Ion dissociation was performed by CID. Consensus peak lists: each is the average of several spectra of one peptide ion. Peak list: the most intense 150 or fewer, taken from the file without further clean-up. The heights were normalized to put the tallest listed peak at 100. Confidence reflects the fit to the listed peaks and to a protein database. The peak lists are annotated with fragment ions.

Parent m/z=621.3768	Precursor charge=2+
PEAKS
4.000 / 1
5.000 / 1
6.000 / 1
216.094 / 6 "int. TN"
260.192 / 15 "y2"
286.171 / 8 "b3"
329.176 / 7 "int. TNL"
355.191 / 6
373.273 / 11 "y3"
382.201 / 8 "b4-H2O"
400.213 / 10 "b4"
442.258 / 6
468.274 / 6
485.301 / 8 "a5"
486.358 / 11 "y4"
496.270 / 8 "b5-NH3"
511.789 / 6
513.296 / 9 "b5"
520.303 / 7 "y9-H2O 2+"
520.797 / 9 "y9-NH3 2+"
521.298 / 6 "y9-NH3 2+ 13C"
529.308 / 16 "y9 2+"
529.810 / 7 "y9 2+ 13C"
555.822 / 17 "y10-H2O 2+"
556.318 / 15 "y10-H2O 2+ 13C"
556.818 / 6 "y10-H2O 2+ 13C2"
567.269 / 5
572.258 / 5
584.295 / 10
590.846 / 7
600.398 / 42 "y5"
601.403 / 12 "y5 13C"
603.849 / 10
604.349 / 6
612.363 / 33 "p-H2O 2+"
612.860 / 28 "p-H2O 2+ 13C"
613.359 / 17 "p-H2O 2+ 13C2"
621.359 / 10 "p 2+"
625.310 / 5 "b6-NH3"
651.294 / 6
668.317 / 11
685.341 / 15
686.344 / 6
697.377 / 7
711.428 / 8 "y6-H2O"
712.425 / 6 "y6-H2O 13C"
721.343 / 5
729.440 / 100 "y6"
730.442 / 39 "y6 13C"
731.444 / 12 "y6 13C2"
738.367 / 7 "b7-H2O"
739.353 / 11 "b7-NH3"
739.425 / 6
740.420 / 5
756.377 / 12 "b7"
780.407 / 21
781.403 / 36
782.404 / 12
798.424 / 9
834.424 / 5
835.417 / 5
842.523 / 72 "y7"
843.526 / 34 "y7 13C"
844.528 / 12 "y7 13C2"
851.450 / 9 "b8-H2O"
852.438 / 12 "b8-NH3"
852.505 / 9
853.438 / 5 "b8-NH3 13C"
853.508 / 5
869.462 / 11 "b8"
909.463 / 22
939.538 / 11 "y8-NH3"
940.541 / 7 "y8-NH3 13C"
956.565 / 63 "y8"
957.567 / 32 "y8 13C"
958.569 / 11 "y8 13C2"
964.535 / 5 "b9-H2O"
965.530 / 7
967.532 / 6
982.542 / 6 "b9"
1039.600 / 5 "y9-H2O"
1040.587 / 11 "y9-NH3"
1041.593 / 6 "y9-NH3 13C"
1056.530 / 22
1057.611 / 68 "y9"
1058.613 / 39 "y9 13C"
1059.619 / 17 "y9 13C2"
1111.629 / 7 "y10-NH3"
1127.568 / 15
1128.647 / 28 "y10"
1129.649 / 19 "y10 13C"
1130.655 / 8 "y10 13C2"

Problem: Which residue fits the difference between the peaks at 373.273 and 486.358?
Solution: With a residue mass of 113.084, leucine or isoleucine (L/I) matches the gap of 113.085.

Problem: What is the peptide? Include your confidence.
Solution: LATNLENLILK, 99%

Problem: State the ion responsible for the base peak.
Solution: The ion y6 accounts for m/z 729.440: the last 6 residues (ENLILK), charge 1+.

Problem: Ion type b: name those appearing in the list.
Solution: b3, b4, b5, b7, b8 and b9.

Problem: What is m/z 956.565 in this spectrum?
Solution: Assignment for m/z 956.565: y8, i.e. the last 8 residues (NLENLILK), charge 1+.

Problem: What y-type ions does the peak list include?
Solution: y2, y3, y4, y5, y6, y7, y8, y9 and y10.